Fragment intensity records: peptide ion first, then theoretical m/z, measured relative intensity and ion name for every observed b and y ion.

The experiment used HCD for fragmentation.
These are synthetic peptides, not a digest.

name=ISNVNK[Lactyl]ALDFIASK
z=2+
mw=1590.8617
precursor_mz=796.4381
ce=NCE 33
 mass/charge            I   annotation
--------------------------------------
     147.113           33           y1
     201.123           70           b2
     234.145           45           y2
     305.182           57           y3
     315.166          100           b3
     414.235           25           b4
     418.266           30           y4
     528.278           16           b5
     565.334           55           y5
     639.359            5        y11++
     680.361           43           y6
     728.394            7           b6
     793.445           59           y7
     799.431            8           b7
     864.483           85           y8
    1064.599           48           y9
    1178.642           95          y10
    1277.710           27          y11
    1478.785           11          y13

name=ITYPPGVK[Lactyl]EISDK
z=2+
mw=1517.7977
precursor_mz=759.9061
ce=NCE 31
 mass/charge            I   annotation
--------------------------------------
     147.113            8           y1
     215.139            9           b2
     262.140            6           y2
     349.172            6           y3
     396.211            2         y6++
     462.256            2           y4
     475.255            2           b4
     522.782           23         y9++
     529.282            1         b9++
     571.309          100        y10++
     572.308           15           b5
     591.298            1           y5
     629.329            2           b6
     652.840            3        y11++
     791.415            4           y6
     947.504            7           y8
    1044.557           25           y9
    1057.556            1           b9
    1141.610           27          y10
    1304.673            1          y11
    1405.721            1          y12

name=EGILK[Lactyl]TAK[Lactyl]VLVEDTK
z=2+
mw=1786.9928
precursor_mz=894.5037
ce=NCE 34
 mass/charge            I   annotation
--------------------------------------
     147.113           59           y1
     187.071           51           b2
     248.160           53           y2
     300.155           72           b3
     363.187           23           y3
     492.230           56           y4
     591.298           47           y5
     704.383           54           y6
     803.451           33           y7
    1003.567           25           y8
    1074.604           61           y9
    1175.652          100          y10
    1375.768           45          y11